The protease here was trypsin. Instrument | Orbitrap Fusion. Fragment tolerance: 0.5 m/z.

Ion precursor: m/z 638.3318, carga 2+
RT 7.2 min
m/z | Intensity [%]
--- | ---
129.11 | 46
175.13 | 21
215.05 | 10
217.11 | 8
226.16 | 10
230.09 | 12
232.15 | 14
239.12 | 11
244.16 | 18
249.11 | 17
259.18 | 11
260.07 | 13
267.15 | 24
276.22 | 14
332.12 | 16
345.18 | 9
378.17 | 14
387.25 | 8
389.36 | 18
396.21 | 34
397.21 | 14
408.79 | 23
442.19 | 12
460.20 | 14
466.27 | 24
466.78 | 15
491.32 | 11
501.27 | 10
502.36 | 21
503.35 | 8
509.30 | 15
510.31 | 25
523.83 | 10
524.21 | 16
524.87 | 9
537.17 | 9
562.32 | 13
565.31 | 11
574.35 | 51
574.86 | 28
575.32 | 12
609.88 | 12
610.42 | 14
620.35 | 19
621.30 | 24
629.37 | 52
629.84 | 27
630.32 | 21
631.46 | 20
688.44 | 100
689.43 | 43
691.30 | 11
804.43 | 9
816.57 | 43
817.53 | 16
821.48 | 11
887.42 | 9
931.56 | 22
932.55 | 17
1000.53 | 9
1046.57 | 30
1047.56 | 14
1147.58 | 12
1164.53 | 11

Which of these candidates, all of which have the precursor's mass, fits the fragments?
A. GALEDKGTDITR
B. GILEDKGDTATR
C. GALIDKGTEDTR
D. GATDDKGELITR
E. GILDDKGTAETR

It is D, GATDDKGELITR.

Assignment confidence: 99%
Fragment matches:
- 688.44: y6
- 629.37: p-H2O 2+
- 574.35: y10 2+
- 129.11: b2
- 816.57: y7
- 689.43: y6 isotope
- 1046.57: y9
- 466.27: y8 2+
- 408.79: y7 2+
- 931.56: y8
- 502.36: y4
- 175.13: y1
- 631.46: y5
- 389.36: y3
- 817.53: y7 isotope
- 276.22: y2
- 1047.56: y9 isotope
- 460.20: b5
- 442.19: b5-H2O
- 1147.58: y10
- 230.09: b3
- 609.88: y11 2+
- 259.18: y2-NH3
- 523.83: y9 2+
- 1000.53: b10
- 345.18: b4
- 887.42: b9
- 503.35: y4 isotope